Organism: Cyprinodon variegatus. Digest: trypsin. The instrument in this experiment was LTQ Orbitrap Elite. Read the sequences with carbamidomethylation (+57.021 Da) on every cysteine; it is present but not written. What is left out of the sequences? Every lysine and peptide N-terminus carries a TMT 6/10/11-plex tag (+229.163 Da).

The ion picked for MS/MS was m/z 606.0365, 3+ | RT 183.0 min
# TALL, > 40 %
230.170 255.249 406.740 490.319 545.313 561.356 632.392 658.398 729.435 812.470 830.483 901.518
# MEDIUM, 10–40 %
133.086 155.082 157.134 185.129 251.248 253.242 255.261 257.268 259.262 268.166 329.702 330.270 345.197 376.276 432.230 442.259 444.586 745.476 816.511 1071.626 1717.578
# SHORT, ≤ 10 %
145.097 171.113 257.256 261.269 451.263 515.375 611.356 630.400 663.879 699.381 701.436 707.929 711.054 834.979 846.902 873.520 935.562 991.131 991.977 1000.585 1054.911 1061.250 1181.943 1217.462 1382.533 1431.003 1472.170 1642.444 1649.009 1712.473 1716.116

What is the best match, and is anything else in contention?
N[Deamidated]SLLATAVALAANK (confidence 99%)

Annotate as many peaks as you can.
- y1, 376.276
- y2, 490.319
- y3, 561.356
- y4, 632.392
- y5, 745.476
- y6, 816.511
- b1, 345.197
- b2, 432.230
- b3, 545.313
- b4, 658.398
- b5, 729.435
- b6, 830.483
- b7, 901.518
- b8, 1000.585
- b9, 1071.626
- b6-H2O, 812.470
- a4, 630.400
- a5, 701.436
- a7, 873.520
- internal-LA-CO, 157.134
- internal-AV, 171.113
- internal-LA, 185.129
- intact tag, 230.170